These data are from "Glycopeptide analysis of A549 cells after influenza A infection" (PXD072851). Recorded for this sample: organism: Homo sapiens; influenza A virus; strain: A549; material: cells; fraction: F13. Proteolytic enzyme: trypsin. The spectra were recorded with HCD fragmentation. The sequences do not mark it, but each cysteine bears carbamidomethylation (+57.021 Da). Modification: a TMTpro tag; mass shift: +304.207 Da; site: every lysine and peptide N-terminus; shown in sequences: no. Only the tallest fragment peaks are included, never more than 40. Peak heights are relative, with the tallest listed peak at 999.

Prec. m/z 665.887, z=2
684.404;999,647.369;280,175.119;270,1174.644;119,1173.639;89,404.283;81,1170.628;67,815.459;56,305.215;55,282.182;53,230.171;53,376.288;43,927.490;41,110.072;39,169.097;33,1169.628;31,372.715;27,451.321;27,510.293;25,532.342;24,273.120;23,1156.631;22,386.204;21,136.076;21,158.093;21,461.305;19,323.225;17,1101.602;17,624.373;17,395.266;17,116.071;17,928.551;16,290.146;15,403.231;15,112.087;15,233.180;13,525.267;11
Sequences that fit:
  VGADPALLDR (prob. 99%)
Elemental formula: C52[13C]7H100N14[15N]2O18
Calculated monoisotopic mass: 1329.7577 Da
Intensity explained: 78%
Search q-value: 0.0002
Protein's organism: Homo sapiens
Measured neutral mass: 1329.759 Da
Residues the ladder does not order: P5-A6
Peak assignments: 112.09 -> immonium R-NH3, 158.09 -> y1-NH3, 169.10 -> internal PA, 175.12 -> y1, 273.12 -> y2-NH3, 282.18 -> internal PAL, 290.15 -> y2, 305.22 -> whole tag, 376.29 -> a1, 386.20 -> y3-NH3, 395.27 -> internal PALL, 403.23 -> y3, 404.28 -> b1, 461.31 -> b2, 510.29 -> internal PALLD, 532.34 -> b3, 647.37 -> b4, 684.40 -> y6, 815.46 -> b6, 927.49 -> y9, 928.55 -> b7